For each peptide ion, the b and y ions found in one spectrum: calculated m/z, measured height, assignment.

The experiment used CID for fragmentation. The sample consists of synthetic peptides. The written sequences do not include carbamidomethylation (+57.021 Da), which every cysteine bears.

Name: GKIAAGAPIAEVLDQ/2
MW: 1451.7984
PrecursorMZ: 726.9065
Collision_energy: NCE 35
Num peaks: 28
262.103 24 y2
299.208 4 b3
370.245 12 b4
375.187 15 y3
441.282 19 b5
474.256 17 y4
490.282 1 b11++
498.303 7 b6
539.816 11 b12++
569.341 93 b7
596.358 4 b13++
603.298 10 y5
653.872 46 b14++
666.393 3 b8
674.336 21 y6
779.477 32 b9
787.420 2 y7
850.515 22 b10
884.472 100 y8
955.509 7 y9
979.557 42 b11
1012.531 25 y10
1078.625 58 b12
1083.568 26 y11
1154.605 14 y12
1191.710 66 b13
1267.689 7 y13
1306.737 39 b14

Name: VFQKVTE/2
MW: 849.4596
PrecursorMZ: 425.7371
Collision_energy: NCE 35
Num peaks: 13
148.060 4 y1
247.144 52 b2
249.108 13 y2
302.669 4 y5++
348.177 63 y3
352.211 85 b6++
375.203 9 b3
376.203 35 y6++
476.271 15 y4
602.366 13 b5
604.330 100 y5
703.414 17 b6
751.398 11 y6

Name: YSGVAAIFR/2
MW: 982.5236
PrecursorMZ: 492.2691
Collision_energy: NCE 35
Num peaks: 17
175.119 3 y1
251.103 24 b2
308.124 5 b3
322.187 19 y2
367.221 4 y7++
407.193 44 b4
410.737 2 y8++
435.271 19 y3
478.230 16 b5
506.309 30 y4
549.267 7 b6
577.346 100 y5
662.351 8 b7
676.414 7 y6
733.436 71 y7
809.419 3 b8
820.468 11 y8

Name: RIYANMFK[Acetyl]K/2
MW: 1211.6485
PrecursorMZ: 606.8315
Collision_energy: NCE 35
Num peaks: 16
270.192 2 b2
317.218 40 y2
433.256 6 b3
448.726 4 b7++
464.287 21 y3
504.293 10 b4
533.779 4 b8++
595.327 13 y4
618.336 18 b5
709.370 10 y5
749.376 38 b6
780.407 7 y6
896.445 100 b7
943.471 7 y7
1056.555 10 y8
1066.550 91 b8

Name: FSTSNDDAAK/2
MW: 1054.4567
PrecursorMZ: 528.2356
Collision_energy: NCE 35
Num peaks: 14
235.108 25 b2
289.187 4 y3
360.662 2 y7++
404.214 6 y4
411.185 9 y8++
423.187 2 b4
519.241 100 y5
633.284 17 y6
652.257 6 b6
720.316 28 y7
767.284 4 b7
821.364 94 y8
908.396 11 y9
909.358 11 b9

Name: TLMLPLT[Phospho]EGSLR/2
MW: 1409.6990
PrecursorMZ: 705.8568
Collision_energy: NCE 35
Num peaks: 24
215.139 8 b2
288.203 5 y2
346.180 31 b3
371.660 2 y6++
375.235 3 y3
428.202 6 y7++
432.257 12 y4
459.264 25 b4
476.729 20 y8++
533.271 23 y9++
556.316 17 b5
561.299 6 y5
598.791 47 y10++
655.333 5 y11++
669.400 16 b6
742.313 5 y6
850.414 4 b7
855.397 8 y7
952.450 100 y8
979.457 5 b8
1036.479 2 b9
1065.534 26 y9
1196.574 9 y10
1236.595 3 b11

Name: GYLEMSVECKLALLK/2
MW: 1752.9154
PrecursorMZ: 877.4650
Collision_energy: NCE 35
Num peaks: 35
260.197 7 y2
334.176 8 b3
373.281 13 y3
444.318 17 y4
463.219 13 b4
537.323 2 y9++
557.402 14 y5
580.839 8 y10++
594.259 6 b5
599.268 2 b10++
646.359 23 y11++
655.810 3 b11++
681.291 7 b6
685.497 11 y6
691.328 16 b12++
710.881 39 y12++
747.870 6 b13++
767.423 31 y13++
780.360 5 b7
804.412 4 b14++
845.528 47 y7
848.954 4 y14++
909.402 4 b8
974.570 81 y8
1069.433 5 b9
1073.639 44 y9
1160.671 100 y10
1197.528 7 b10
1291.711 50 y11
1310.612 22 b11
1381.649 30 b12
1420.754 21 y12
1494.733 36 b13
1533.838 3 y13
1607.817 19 b14